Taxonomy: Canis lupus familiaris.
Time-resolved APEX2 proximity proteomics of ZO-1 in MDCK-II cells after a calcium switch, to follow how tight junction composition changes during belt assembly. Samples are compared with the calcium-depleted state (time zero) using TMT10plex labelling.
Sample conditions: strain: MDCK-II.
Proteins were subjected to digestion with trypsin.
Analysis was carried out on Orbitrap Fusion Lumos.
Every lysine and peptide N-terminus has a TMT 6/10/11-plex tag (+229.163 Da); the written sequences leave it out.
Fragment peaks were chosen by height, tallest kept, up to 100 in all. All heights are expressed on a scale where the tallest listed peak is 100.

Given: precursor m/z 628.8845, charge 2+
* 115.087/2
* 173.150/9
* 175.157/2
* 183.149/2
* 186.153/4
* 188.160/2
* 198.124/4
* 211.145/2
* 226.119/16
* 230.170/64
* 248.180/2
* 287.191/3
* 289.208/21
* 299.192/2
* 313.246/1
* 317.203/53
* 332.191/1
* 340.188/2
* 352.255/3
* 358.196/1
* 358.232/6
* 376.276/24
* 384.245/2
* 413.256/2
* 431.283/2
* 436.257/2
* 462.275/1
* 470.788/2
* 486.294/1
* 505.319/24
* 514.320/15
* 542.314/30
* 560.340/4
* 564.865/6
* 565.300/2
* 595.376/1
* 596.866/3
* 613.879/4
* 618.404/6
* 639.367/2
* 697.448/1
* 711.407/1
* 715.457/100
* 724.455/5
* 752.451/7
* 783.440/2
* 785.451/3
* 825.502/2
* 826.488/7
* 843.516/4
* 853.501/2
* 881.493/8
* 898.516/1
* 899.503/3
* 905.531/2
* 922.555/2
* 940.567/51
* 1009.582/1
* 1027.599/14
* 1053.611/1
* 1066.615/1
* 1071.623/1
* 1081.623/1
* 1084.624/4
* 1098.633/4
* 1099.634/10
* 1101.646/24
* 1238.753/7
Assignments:
376.276	y1 +K
505.319	y2 +E
618.404	y3 +I
715.457	y4 +P
358.232	y4 2+
843.516	y5 +Q
940.567	y6 +P
470.788	y6 2+
317.203	b1 +S
542.314	b3 +PQ
639.367	b4 +P
752.451	b5 +I
881.493	b6 +E
697.448	y4-H2O
825.502	y5-H2O
826.488	y5-NH3
413.256	y5-H2O 2+
922.555	y6-H2O
462.275	y6-NH3 2+
289.208	a1
514.320	a3
724.455	a5
853.501	a6
183.149	internal PI-CO
198.124	internal PQ-CO
211.145	internal PI
226.119	internal PQ
340.188	internal PIE
436.257	internal PQPI
565.300	internal PQPIE
230.170	intact tag
Best hit: SPQPIEK, very strong, 99%
Modifications: only the fixed ones; Calculated monoisotopic mass: 1255.7542 Da; Explained intensity: 77%; Backbone bonds with an ion: 6 of 6; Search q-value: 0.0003; Protein match: Cyclin-dependent kinase 4 (CDK6, A0A8C0TA97); Protein's organism: Canis lupus; Precursor neutral mass: 1255.754 Da